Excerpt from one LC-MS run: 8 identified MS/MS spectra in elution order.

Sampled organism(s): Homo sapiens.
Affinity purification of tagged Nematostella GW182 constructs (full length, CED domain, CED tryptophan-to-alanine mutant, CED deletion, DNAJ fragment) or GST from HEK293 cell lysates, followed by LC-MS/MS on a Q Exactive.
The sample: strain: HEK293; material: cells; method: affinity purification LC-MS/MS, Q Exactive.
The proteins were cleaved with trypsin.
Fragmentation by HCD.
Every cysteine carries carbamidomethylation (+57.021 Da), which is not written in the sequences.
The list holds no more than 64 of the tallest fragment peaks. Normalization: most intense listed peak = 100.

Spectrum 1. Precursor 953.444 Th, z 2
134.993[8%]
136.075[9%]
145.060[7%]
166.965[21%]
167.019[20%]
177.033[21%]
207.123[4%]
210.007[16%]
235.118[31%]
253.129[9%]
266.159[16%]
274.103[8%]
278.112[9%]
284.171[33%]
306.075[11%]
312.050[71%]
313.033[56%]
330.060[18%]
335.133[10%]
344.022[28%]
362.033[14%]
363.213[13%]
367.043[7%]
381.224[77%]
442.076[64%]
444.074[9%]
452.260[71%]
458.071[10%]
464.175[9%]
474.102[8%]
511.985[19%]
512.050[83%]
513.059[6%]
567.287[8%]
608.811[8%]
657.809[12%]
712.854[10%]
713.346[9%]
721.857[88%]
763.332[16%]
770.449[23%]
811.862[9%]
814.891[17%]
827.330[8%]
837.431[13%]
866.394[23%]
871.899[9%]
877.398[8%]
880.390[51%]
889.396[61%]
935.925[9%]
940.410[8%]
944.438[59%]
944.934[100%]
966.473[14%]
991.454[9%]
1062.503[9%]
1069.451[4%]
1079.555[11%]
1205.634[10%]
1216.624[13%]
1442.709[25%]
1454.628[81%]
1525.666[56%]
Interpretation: YNGEPEHIERNDAPHK
Chance of being right: 0.99
Calculated mass: 1904.8765 Da
Matched intensity: 56%
From protein: Delta(14)-sterol reductase LBR (LBR, Q14739)
Location: 132-147
Species: Homo sapiens
Fragment ions:
134.993[8%] ?
136.075[9%] immonium Y
145.060[7%] ?
166.965[21%] ?
167.019[20%] ?
177.033[21%] ?
207.123[4%] int. PH-CO
210.007[16%] ?
235.118[31%] int. PH
253.129[9%] ?
266.159[16%] y(2)-H2O
274.103[8%] ?
278.112[9%] b(2)
284.171[33%] y(2)
306.075[11%] ?
312.050[71%] ?
313.033[56%] ?
330.060[18%] ?
335.133[10%] b(3)
344.022[28%] ?
362.033[14%] ?
363.213[13%] y(3)-H2O
367.043[7%] ?
381.224[77%] y(3)
442.076[64%] ?
444.074[9%] ?
452.260[71%] y(4)
458.071[10%] ?
464.175[9%] b(4)
474.102[8%] ?
511.985[19%] ?
512.050[83%] ?
513.059[6%] ?
567.287[8%] y(5)
608.811[8%] y(10)²⁺
657.809[12%] ?
712.854[10%] y(12)-H2O²⁺
713.346[9%] y(12)-NH3²⁺
721.857[88%] y(12)²⁺
763.332[16%] b(13)²⁺
770.449[23%] ?
811.862[9%] b(14)²⁺
814.891[17%] y(14)²⁺
827.330[8%] b(7)
837.431[13%] y(7)
866.394[23%] ?
871.899[9%] ?
877.398[8%] ?
880.390[51%] b(15)²⁺
889.396[61%] ?
935.925[9%] ?
940.410[8%] b(8)
944.438[59%] precursor-H2O²⁺
944.934[100%] precursor-NH3²⁺
966.473[14%] y(8)
991.454[9%] ?
1062.503[9%] ?
1069.451[4%] b(9)
1079.555[11%] y(9)
1205.634[10%] ?
1216.624[13%] y(10)
1442.709[25%] y(12)
1454.628[81%] b(12)
1525.666[56%] b(13)

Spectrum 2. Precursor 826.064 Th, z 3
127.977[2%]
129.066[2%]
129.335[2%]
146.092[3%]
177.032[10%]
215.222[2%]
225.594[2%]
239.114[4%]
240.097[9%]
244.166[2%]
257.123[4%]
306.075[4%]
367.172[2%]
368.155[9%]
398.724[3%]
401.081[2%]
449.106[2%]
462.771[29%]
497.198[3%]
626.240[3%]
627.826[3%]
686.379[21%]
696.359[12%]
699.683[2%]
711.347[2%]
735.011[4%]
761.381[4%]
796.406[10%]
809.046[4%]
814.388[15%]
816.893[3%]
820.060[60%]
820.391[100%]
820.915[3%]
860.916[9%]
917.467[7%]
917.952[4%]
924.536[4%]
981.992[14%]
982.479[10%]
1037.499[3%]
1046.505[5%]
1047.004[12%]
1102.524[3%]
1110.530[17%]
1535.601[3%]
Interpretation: QQQEELEAEHGTGDKPAAPRER
Chance of being right: 0.90
Calculated mass: 2475.1738 Da
Matched intensity: 73%
From protein: Bystin (BYSL, Q13895)
Location: 64-85
Species: Homo sapiens
Fragment ions:
127.977[2%] ?
129.066[2%] ?
129.335[2%] ?
146.092[3%] ?
177.032[10%] ?
215.222[2%] ?
225.594[2%] ?
239.114[4%] b(2)-H2O
240.097[9%] b(2)-NH3
244.166[2%] ?
257.123[4%] b(2)
306.075[4%] ?
367.172[2%] b(3)-H2O
368.155[9%] b(3)-NH3
398.724[3%] y(7)²⁺
401.081[2%] ?
449.106[2%] ?
462.771[29%] y(8)²⁺
497.198[3%] b(4)-NH3
626.240[3%] b(5)-NH3
627.826[3%] y(12)²⁺
686.379[21%] ?
696.359[12%] y(13)²⁺
699.683[2%] ?
711.347[2%] ?
735.011[4%] ?
761.381[4%] ?
796.406[10%] y(15)²⁺
809.046[4%] ?
814.388[15%] ?
816.893[3%] ?
820.060[60%] precursor-H2O³⁺
820.391[100%] precursor-NH3³⁺
820.915[3%] ?
860.916[9%] y(16)²⁺
917.467[7%] y(17)²⁺
917.952[4%] ?
924.536[4%] y(8)
981.992[14%] y(18)²⁺
982.479[10%] ?
1037.499[3%] y(19)-H2O²⁺
1046.505[5%] y(19)²⁺
1047.004[12%] ?
1102.524[3%] ?
1110.530[17%] y(20)²⁺
1535.601[3%] b(14)-NH3

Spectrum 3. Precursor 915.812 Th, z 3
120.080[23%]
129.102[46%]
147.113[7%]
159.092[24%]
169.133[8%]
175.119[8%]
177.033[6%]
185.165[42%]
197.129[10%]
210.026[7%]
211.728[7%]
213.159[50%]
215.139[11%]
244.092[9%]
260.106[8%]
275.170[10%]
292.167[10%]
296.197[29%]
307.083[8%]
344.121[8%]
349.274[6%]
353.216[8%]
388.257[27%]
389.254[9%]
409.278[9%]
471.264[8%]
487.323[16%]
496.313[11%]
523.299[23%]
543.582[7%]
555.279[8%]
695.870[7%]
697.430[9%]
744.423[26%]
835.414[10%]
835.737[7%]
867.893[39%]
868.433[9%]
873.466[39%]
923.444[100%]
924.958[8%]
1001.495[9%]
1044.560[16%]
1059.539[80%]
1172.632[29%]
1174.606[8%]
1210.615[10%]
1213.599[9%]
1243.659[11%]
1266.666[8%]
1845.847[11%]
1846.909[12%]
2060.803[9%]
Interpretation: YKPVVLTDDQVDQALWEEQVLQK selected as M+1
Chance of being right: 0.90
Calculated mass: 2743.4069 Da
Matched intensity: 40%
From protein: Mitochondrial import inner membrane translocase subunit Tim29 (TIMM29, Q9BSF4)
Location: 217-239
Species: Homo sapiens
Fragment ions:
120.080[23%] ?
129.102[46%] y(1)-H2O
147.113[7%] y(1)
159.092[24%] immonium W
169.133[8%] ?
175.119[8%] ?
177.033[6%] ?
185.165[42%] ?
197.129[10%] ?
210.026[7%] ?
211.728[7%] ?
213.159[50%] ?
215.139[11%] ?
244.092[9%] ?
260.106[8%] ?
275.170[10%] y(2)
292.167[10%] b(2)
296.197[29%] int. PVV
307.083[8%] ?
344.121[8%] ?
349.274[6%] ?
353.216[8%] ?
388.257[27%] y(3)
389.254[9%] ?
409.278[9%] int. PVVL
471.264[8%] b(4)-NH3
487.323[16%] y(4)
496.313[11%] ?
523.299[23%] ?
543.582[7%] ?
555.279[8%] ?
695.870[7%] ?
697.430[9%] ?
744.423[26%] y(6)
835.414[10%] ?
835.737[7%] ?
867.893[39%] ?
868.433[9%] ?
873.466[39%] y(7)
923.444[100%] ?
924.958[8%] ?
1001.495[9%] ?
1044.560[16%] ?
1059.539[80%] y(8)
1172.632[29%] y(9)
1174.606[8%] ?
1210.615[10%] ?
1213.599[9%] ?
1243.659[11%] y(10)
1266.666[8%] ?
1845.847[11%] ?
1846.909[12%] ?
2060.803[9%] ?

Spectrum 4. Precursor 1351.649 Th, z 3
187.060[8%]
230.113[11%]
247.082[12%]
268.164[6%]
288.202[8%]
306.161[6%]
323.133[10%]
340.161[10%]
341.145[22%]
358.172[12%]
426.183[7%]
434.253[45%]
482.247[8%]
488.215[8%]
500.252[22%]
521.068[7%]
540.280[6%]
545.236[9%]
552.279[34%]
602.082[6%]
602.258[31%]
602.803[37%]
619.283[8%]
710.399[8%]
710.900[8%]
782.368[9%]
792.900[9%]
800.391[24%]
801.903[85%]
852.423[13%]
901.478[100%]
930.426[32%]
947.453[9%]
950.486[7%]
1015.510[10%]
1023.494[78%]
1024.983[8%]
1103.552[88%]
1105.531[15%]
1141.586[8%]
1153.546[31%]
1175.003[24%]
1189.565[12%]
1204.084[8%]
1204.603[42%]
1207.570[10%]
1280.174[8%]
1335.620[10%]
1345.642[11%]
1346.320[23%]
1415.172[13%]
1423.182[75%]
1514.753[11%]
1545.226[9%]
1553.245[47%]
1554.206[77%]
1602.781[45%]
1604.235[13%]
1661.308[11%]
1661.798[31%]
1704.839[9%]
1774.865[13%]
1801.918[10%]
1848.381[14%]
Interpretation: QTQFGGLNTPYPGGLNTPYPGGMTPGLMTPGTGELDMRK selected as M+1
Chance of being right: 0.90
Calculated mass: 4050.9278 Da
Matched intensity: 61%
From protein: Pre-mRNA-processing factor 6 (PRPF6, O94906)
Location: 204-242
Species: Homo sapiens
Fragment ions:
187.060[8%] ?
230.113[11%] b(2)
247.082[12%] ?
268.164[6%] int. PGL
288.202[8%] ?
306.161[6%] ?
323.133[10%] ?
340.161[10%] b(3)-H2O
341.145[22%] b(3)-NH3
358.172[12%] b(3)
426.183[7%] ?
434.253[45%] y(3)
482.247[8%] ?
488.215[8%] b(4)-NH3
500.252[22%] int. PGLMT
521.068[7%] ?
540.280[6%] int. PGGLNT
545.236[9%] b(5)-NH3
552.279[34%] y(10)²⁺
602.082[6%] ?
602.258[31%] b(6)-NH3
602.803[37%] y(11)²⁺
619.283[8%] b(6)
710.399[8%] ?
710.900[8%] ?
782.368[9%] ?
792.900[9%] y(15)-H2O²⁺
800.391[24%] ?
801.903[85%] y(15)²⁺
852.423[13%] y(16)²⁺
901.478[100%] ?
930.426[32%] b(9)-NH3
947.453[9%] b(9)
950.486[7%] ?
1015.510[10%] ?
1023.494[78%] y(20)²⁺
1024.983[8%] ?
1103.552[88%] y(10)
1105.531[15%] ?
1141.586[8%] ?
1153.546[31%] y(22)²⁺
1175.003[24%] ?
1189.565[12%] b(11)-H2O
1204.084[8%] y(23)²⁺
1204.603[42%] y(11)
1207.570[10%] b(11)
1280.174[8%] ?
1335.620[10%] ?
1345.642[11%] precursor-NH3³⁺
1346.320[23%] ?
1415.172[13%] ?
1423.182[75%] y(28)²⁺
1514.753[11%] ?
1545.226[9%] ?
1553.245[47%] y(30)²⁺
1554.206[77%] ?
1602.781[45%] y(15)
1604.235[13%] ?
1661.308[11%] ?
1661.798[31%] ?
1704.839[9%] ?
1774.865[13%] ?
1801.918[10%] ?
1848.381[14%] ?

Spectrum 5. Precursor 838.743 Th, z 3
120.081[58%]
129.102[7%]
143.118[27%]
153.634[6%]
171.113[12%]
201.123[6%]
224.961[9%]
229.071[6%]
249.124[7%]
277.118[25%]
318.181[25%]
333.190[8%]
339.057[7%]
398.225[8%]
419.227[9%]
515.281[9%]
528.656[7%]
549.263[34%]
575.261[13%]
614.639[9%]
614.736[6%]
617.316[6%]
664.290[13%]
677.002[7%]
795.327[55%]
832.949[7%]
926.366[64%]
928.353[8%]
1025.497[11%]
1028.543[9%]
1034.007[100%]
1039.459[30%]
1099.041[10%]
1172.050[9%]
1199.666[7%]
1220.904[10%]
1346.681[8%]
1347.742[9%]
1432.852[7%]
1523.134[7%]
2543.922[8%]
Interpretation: GIFEPFGRIESIQLMMDSETGR selected as M+1
Chance of being right: 0.90
Calculated mass: 2512.2090 Da
Matched intensity: 74%
From protein: RNA-binding protein 39 (RBM39, Q14498)
Location: 268-289
Species: Homo sapiens
Fragment ions:
120.081[58%] immonium F
129.102[7%] ?
143.118[27%] a(2)
153.634[6%] ?
171.113[12%] b(2)
201.123[6%] int. SI
224.961[9%] ?
229.071[6%] ?
249.124[7%] int. FE-CO
277.118[25%] int. FE
318.181[25%] b(3)
333.190[8%] y(3)
339.057[7%] ?
398.225[8%] ?
419.227[9%] ?
515.281[9%] ?
528.656[7%] ?
549.263[34%] y(5)
575.261[13%] y(10)-H2O²⁺
614.639[9%] ?
614.736[6%] ?
617.316[6%] b(11)²⁺
664.290[13%] y(6)
677.002[7%] ?
795.327[55%] y(7)
832.949[7%] ?
926.366[64%] y(8)
928.353[8%] ?
1025.497[11%] y(18)-NH3²⁺
1028.543[9%] ?
1034.007[100%] y(18)²⁺
1039.459[30%] y(9)
1099.041[10%] ?
1172.050[9%] y(20)²⁺
1199.666[7%] ?
1220.904[10%] ?
1346.681[8%] ?
1347.742[9%] ?
1432.852[7%] ?
1523.134[7%] ?
2543.922[8%] ?

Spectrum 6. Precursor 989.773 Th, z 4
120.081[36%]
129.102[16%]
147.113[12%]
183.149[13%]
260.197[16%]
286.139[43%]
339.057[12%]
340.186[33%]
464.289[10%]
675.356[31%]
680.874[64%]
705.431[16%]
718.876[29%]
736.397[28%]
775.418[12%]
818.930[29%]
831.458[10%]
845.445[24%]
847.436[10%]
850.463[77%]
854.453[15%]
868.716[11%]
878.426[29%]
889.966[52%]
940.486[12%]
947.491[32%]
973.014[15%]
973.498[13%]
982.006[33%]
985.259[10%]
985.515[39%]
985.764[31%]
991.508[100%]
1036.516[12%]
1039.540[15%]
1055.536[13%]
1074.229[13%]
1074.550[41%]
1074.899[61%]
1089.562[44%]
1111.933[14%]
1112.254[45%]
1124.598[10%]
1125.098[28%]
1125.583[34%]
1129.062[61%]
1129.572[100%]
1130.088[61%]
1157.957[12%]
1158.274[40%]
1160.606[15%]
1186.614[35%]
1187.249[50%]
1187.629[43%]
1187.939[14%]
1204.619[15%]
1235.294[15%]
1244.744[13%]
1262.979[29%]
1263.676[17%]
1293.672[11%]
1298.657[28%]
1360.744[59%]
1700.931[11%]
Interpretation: GLDISHISQRLESLSAATTFEPLEPVKDTDIQGFLK
Chance of being right: 0.99
Calculated mass: 3955.0579 Da
Matched intensity: 59%
From protein: Nuclear pore complex protein Nup93 (NUP93, Q8N1F7)
Location: 68-103
Species: Homo sapiens
Fragment ions:
120.081[36%] immonium F
129.102[16%] y(1)-H2O
147.113[12%] y(1)
183.149[13%] ?
260.197[16%] y(2)
286.139[43%] b(3)
339.057[12%] ?
340.186[33%] int. EPL
464.289[10%] y(4)
675.356[31%] b(12)²⁺
680.874[64%] y(12)²⁺
705.431[16%] y(6)
718.876[29%] b(13)²⁺
736.397[28%] b(7)
775.418[12%] b(14)²⁺
818.930[29%] b(15)²⁺
831.458[10%] ?
845.445[24%] b(16)-H2O²⁺
847.436[10%] ?
850.463[77%] y(15)²⁺
854.453[15%] b(16)²⁺
868.716[11%] ?
878.426[29%] ?
889.966[52%] b(17)²⁺
940.486[12%] b(18)²⁺
947.491[32%] ?
973.014[15%] ?
973.498[13%] ?
982.006[33%] b(19)-H2O²⁺
985.259[10%] precursor-H2O⁴⁺
985.515[39%] precursor-NH3⁴⁺
985.764[31%] precursor-NH3⁴⁺ iso1
991.508[100%] ?
1036.516[12%] y(9)
1039.540[15%] ?
1055.536[13%] b(20)-H2O²⁺
1074.229[13%] y(29)³⁺
1074.550[41%] ?
1074.899[61%] ?
1089.562[44%] y(19)²⁺
1111.933[14%] y(30)³⁺
1112.254[45%] ?
1124.598[10%] ?
1125.098[28%] y(20)²⁺
1125.583[34%] ?
1129.062[61%] b(21)²⁺
1129.572[100%] b(21)²⁺ iso1
1130.088[61%] ?
1157.957[12%] ?
1158.274[40%] ?
1160.606[15%] y(21)²⁺
1186.614[35%] y(32)³⁺
1187.249[50%] ?
1187.629[43%] ?
1187.939[14%] ?
1204.619[15%] ?
1235.294[15%] ?
1244.744[13%] ?
1262.979[29%] ?
1263.676[17%] y(11)
1293.672[11%] ?
1298.657[28%] b(24)²⁺
1360.744[59%] y(12)
1700.931[11%] ?

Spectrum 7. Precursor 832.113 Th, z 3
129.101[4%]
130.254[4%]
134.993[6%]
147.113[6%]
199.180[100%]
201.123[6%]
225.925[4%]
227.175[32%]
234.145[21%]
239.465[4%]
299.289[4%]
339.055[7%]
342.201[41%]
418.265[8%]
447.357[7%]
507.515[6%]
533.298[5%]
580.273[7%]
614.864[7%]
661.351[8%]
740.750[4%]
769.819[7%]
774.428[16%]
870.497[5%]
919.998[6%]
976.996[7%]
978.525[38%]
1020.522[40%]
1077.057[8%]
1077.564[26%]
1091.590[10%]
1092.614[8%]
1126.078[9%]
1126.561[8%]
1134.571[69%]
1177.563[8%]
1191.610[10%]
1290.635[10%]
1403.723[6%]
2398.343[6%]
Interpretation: IIDISDVFRNTEIGFLQDALSK
Chance of being right: 0.99
Calculated mass: 2493.3115 Da
Matched intensity: 74%
From protein: Aspartate--tRNA ligase, mitochondrial (DARS2, Q6PI48)
Location: 341-362
Species: Homo sapiens
Fragment ions:
129.101[4%] y(1)-H2O
130.254[4%] ?
134.993[6%] ?
147.113[6%] y(1)
199.180[100%] a(2)
201.123[6%] y(4)-NH3²⁺
225.925[4%] ?
227.175[32%] b(2)
234.145[21%] y(2)
239.465[4%] ?
299.289[4%] ?
339.055[7%] ?
342.201[41%] b(3)
418.265[8%] y(4)
447.357[7%] ?
507.515[6%] ?
533.298[5%] y(5)
580.273[7%] ?
614.864[7%] ?
661.351[8%] y(6)
740.750[4%] ?
769.819[7%] ?
774.428[16%] y(7)
870.497[5%] ?
919.998[6%] ?
976.996[7%] y(17)²⁺
978.525[38%] y(9)
1020.522[40%] y(18)²⁺
1077.057[8%] y(19)²⁺
1077.564[26%] ?
1091.590[10%] y(10)
1092.614[8%] ?
1126.078[9%] y(20)-NH3²⁺
1126.561[8%] ?
1134.571[69%] y(20)²⁺
1177.563[8%] ?
1191.610[10%] ?
1290.635[10%] ?
1403.723[6%] b(12)
2398.343[6%] ?

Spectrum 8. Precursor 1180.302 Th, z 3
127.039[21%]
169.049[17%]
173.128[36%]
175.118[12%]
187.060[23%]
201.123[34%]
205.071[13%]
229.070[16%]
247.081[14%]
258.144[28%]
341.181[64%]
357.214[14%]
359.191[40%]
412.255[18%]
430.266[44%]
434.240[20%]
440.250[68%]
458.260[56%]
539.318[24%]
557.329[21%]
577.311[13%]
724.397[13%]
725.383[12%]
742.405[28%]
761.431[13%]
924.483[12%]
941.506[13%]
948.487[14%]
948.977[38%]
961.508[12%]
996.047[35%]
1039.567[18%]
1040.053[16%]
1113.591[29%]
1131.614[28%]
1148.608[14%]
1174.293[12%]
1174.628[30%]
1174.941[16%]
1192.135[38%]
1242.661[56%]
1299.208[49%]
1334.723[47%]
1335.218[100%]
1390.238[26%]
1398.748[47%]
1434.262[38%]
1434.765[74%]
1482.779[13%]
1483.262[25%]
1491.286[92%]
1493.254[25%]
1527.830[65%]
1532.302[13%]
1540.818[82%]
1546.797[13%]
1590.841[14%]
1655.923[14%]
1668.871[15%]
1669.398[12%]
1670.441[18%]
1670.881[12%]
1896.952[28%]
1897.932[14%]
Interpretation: SLTGVVNAQALTSAFSPHTKPWIGLAEALGTLMR selected as M+1
Chance of being right: 0.90
Calculated mass: 3536.8814 Da
Matched intensity: 79%
From protein: D-3-phosphoglycerate dehydrogenase (PHGDH, O43175)
Location: 311-344
Species: Homo sapiens
Fragment ions:
127.039[21%] ?
169.049[17%] ?
173.128[36%] a(2)
175.118[12%] y(1)
187.060[23%] ?
201.123[34%] b(2)
205.071[13%] ?
229.070[16%] ?
247.081[14%] ?
258.144[28%] int. TGV
341.181[64%] b(4)-H2O
357.214[14%] int. TGVV
359.191[40%] b(4)
412.255[18%] ?
430.266[44%] a(5)
434.240[20%] ?
440.250[68%] b(5)-H2O
458.260[56%] b(5)
539.318[24%] b(6)-H2O
557.329[21%] b(6)
577.311[13%] y(5)
724.397[13%] b(8)-H2O
725.383[12%] b(8)-NH3
742.405[28%] b(8)
761.431[13%] y(7)
924.483[12%] b(10)-NH3
941.506[13%] b(10)
948.487[14%] ?
948.977[38%] ?
961.508[12%] y(9)
996.047[35%] y(18)²⁺
1039.567[18%] y(19)²⁺
1040.053[16%] ?
1113.591[29%] y(11)-H2O
1131.614[28%] y(11)
1148.608[14%] y(21)²⁺
1174.293[12%] precursor-NH3³⁺
1174.628[30%] precursor-NH3³⁺ iso1
1174.941[16%] ?
1192.135[38%] y(22)²⁺
1242.661[56%] b(13)
1299.208[49%] y(24)²⁺
1334.723[47%] y(25)²⁺
1335.218[100%] y(25)²⁺ iso1
1390.238[26%] y(26)-NH3²⁺
1398.748[47%] y(26)²⁺
1434.262[38%] y(27)²⁺
1434.765[74%] y(27)²⁺ iso1
1482.779[13%] y(28)-NH3²⁺
1483.262[25%] ?
1491.286[92%] y(28)²⁺
1493.254[25%] ?
1527.830[65%] y(14)
1532.302[13%] y(29)-NH3²⁺
1540.818[82%] y(29)²⁺
1546.797[13%] ?
1590.841[14%] ?
1655.923[14%] y(15)
1668.871[15%] ?
1669.398[12%] y(32)²⁺
1670.441[18%] ?
1670.881[12%] ?
1896.952[28%] ?
1897.932[14%] ?